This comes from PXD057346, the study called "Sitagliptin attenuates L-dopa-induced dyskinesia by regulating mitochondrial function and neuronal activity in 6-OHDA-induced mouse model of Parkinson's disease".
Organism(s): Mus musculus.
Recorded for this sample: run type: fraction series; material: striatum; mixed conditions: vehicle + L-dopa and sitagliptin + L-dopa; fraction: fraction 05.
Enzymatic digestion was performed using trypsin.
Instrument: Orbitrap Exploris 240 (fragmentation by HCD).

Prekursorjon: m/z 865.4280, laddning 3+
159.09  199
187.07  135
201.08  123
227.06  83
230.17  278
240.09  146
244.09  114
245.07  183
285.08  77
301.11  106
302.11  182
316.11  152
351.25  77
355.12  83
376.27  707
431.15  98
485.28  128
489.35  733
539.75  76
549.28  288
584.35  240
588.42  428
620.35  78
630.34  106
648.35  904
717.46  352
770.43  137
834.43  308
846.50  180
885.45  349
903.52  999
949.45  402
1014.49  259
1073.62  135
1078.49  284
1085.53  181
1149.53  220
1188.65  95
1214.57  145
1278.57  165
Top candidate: [+229.1629]-M[+15.9949]ATVWDEAEQDGIGEEVLK[+229.1629]
Confidence: 99%
Runners-up: -
Mods: a TMT 6/10/11-plex tag on the N-terminus, oxidation on M1 and a TMT 6/10/11-plex tag on K19 | Formula: C107[13C]8H182N24[15N]2O39S | Monoisotopic mass: 2593.2987 Da | Error: -14.1 ppm | Matched intensity: 95% | Cleavages seen: 15 of 18 | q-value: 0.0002 | Protein match: 26S proteasome regulatory subunit 6A (Psmc3, O88685) | Position in protein: 20-38 | Protein's organism: Mus musculus | Residues the ladder does not order: M1-T3, G12-I13
Peak assignments:
159.09  199 "imm(W)"
187.07  135 "int. GE"
201.08  123 "int. EA"
227.06  83 "int. DE-H2O"
230.17  278 "whole tag"
240.09  146 "unassigned"
244.09  114 "int. QD"
245.07  183 "int. DE"
285.08  77 "unassigned"
301.11  106 "int. QDG"
302.11  182 "int. WD"
316.11  152 "int. DEA"
351.25  77 "unassigned"
355.12  83 "unassigned"
376.27  707 "y1"
431.15  98 "int. WDE"
485.28  128 "b3-CH4SO"
489.35  733 "y2"
539.75  76 "unassigned"
549.28  288 "b3"
584.35  240 "b4-CH4SO"
588.42  428 "y3"
620.35  78 "a4"
630.34  106 "b4-H2O"
648.35  904 "b4"
717.46  352 "y4"
770.43  137 "b5-CH4SO"
834.43  308 "b5"
846.50  180 "y5"
885.45  349 "b6-CH4SO"
903.52  999 "y6"
949.45  402 "b6"
1014.49  259 "y16-H2O 2+"
1073.62  135 "y8"
1078.49  284 "b7"
1085.53  181 "b8-CH4SO"
1149.53  220 "b8"
1188.65  95 "y9"
1214.57  145 "b9-CH4SO"
1278.57  165 "b9"